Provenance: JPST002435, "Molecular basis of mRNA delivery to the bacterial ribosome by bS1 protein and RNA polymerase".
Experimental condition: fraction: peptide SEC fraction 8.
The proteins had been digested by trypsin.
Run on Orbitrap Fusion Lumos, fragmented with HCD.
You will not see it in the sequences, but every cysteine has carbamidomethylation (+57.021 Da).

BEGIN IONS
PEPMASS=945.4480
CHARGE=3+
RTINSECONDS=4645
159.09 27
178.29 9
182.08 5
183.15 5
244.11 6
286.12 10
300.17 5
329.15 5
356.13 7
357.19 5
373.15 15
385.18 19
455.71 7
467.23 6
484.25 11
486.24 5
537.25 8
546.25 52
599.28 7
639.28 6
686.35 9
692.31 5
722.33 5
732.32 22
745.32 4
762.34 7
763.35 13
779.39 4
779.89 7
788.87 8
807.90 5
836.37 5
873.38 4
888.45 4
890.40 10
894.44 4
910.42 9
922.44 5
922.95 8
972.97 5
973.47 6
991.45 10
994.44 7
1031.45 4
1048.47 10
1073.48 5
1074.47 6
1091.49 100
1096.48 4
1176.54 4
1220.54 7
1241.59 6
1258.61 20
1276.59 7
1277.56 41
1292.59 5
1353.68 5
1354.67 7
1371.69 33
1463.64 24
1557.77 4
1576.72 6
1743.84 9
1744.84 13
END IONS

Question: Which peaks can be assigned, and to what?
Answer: y1 +Y at 182.08 | y2 +F at 329.15 | y4 +HA at 537.25 | y6 +GQ at 722.33 | y7 +N at 836.37 | y9 +GT at 994.44 | y10 +P at 1091.49 | y10(2+) at 546.25 | y11 +E at 1220.54 | y12 +G at 1277.56 | y12(2+) at 639.28 | y13 +W at 1463.64 | y13(2+) at 732.32 | y14 +I at 1576.72 | y14(2+) at 788.87 | y17(2+) +GPI at 922.44 | y18(2+) +T at 972.97 | b3 +NGN at 286.12 | b4 +V at 385.18 | b5 +V at 484.25 | b6 +D at 599.28 | b7 +Y at 762.34 | b8 +Q at 890.40 | b9 +T at 991.45 | b10 +G at 1048.47 | b12 +PI at 1258.61 | b13 +I at 1371.69 | b14 +W at 1557.77 | b16 +GE at 1743.84 | y10-H2O at 1073.48 | y10-NH3 at 1074.47 | b5-NH3 at 467.23 | b7-NH3 at 745.32 | b8-NH3 at 873.38 | b10-NH3 at 1031.45 | b12-NH3 at 1241.59 | b13-H2O at 1353.68 | b13-NH3 at 1354.67 | a4 at 357.19 | internal WG at 244.11 | internal IW at 300.17 | internal WGE at 373.15 | internal IWGE at 486.24 | Imm-W at 159.09 | y17(2+) iso1 at 922.95 | y18(2+) iso1 at 973.47 | b16 iso1 at 1744.84

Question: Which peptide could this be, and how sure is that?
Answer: NGNVVDYQTGPIIWGEPGTNGQHAFY 99%

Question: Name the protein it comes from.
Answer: Glucose-6-phosphate isomerase (pgi, P0A6T2), residues 364 to 389.

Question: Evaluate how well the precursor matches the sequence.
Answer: Calculation gives m/z 945.4438, hence an error of +4.4 ppm.

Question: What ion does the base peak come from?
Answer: m/z: 1091.49 | Ion: y10 | Description: the last 10 residues (PGTNGQHAFY), charge 1+

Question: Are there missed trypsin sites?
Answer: Zero missed sites.